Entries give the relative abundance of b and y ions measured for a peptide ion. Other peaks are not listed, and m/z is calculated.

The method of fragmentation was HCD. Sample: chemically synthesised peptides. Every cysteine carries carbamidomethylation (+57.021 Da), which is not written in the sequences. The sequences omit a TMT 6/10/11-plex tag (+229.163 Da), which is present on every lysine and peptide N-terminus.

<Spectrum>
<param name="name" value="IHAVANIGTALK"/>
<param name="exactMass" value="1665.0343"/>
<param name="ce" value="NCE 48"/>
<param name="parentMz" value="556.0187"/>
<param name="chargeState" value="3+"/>
<mz>240.66 276.18 325.71 343.25 361.23 376.28 418.25 480.31 489.36 551.35 560.40 650.42 661.44 718.47 721.46 835.50</mz>
<intensity>999 689 300 490 160 529 80 809 280 589 140 130 50 110 70 60</intensity>
<assignment>"b2(2+)" "b3(2+)" "b4(2+)" "b1" "b5(2+)" "y1" "b6(2+)" "b2" "y2" "b3" "y3" "b4" "y4" "y5" "b5" "b6"</assignment>
</Spectrum>

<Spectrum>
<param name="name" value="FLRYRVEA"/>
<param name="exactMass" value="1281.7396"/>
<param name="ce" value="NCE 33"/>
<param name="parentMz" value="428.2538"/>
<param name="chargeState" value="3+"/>
<mz>219.10 323.72 377.24 397.22 405.25 453.76 483.30 490.32 597.35 637.33</mz>
<intensity>20 280 390 30 999 70 50 180 30 260</intensity>
<assignment>"y2" "b3(2+)" "b1" "y6(2+)" "b4(2+)" "y7(2+)" "b5(2+)" "b2" "b7(2+)" "y5"</assignment>
</Spectrum>

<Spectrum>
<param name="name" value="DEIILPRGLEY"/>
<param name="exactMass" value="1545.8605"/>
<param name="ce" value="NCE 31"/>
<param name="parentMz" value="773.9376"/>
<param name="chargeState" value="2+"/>
<mz>182.08 311.12 345.20 474.24 533.83 562.34 587.32 618.88 637.33 683.40 700.41 734.38 813.49 847.47 960.55 1073.64 1202.68</mz>
<intensity>50 40 599 809 470 70 659 140 20 969 849 390 999 220 270 280 330</intensity>
<assignment>"y1" "y2" "b1" "b2" "b7(2+)" "b8(2+)" "b3" "b9(2+)" "y5" "b10(2+)" "b4" "y6" "b5" "y7" "y8" "y9" "y10"</assignment>
</Spectrum>

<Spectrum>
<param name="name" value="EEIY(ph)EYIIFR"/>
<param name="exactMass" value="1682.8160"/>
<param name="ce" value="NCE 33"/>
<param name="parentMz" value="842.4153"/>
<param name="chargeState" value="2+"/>
<mz>175.12 322.19 359.21 435.27 488.26 548.36 601.34 711.42 840.46 844.37 973.41 1083.49 1136.48 1196.58 1249.56 1325.62 1362.64 1509.71</mz>
<intensity>999 569 799 709 599 210 310 390 70 120 539 150 509 200 539 90 260 160</intensity>
<assignment>"y1" "y2" "b1" "y3" "b2" "y4" "b3" "y5" "y6" "b4" "b5" "y7" "b6" "y8" "b7" "y9" "b8" "b9"</assignment>
</Spectrum>